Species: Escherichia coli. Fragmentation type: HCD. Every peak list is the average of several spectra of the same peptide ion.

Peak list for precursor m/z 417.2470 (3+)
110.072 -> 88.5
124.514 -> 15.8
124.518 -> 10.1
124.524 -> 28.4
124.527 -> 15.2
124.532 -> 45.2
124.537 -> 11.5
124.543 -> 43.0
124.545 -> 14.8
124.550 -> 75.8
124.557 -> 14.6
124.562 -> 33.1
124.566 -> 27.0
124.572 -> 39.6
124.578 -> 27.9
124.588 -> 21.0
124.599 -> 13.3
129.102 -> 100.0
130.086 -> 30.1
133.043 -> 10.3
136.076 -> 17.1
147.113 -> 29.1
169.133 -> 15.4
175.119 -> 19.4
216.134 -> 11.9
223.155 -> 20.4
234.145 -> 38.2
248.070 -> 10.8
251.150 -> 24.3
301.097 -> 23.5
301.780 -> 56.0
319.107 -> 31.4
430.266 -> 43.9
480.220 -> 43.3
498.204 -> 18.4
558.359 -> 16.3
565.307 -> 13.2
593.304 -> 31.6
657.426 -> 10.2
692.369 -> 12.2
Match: HIDNIVKPVSK
How sure: very high
PTMs: none | Elemental formula: C56H96N16O16 | Explained intensity: 45% | Organism: Escherichia coli | Order taken from the database: H1-I2, D3-N4, P8-V9
Marked peaks:
m/z 147.113: y1
m/z 234.145: y2
m/z 430.266: y4
m/z 558.359: y5
m/z 657.426: y6
m/z 251.150: b2
m/z 480.220: b4
m/z 593.304: b5
m/z 692.369: b6
m/z 129.102: y1-H2O
m/z 130.086: y1-NH3
m/z 216.134: y2-H2O
m/z 223.155: a2
m/z 565.307: a5
m/z 110.072: immonium H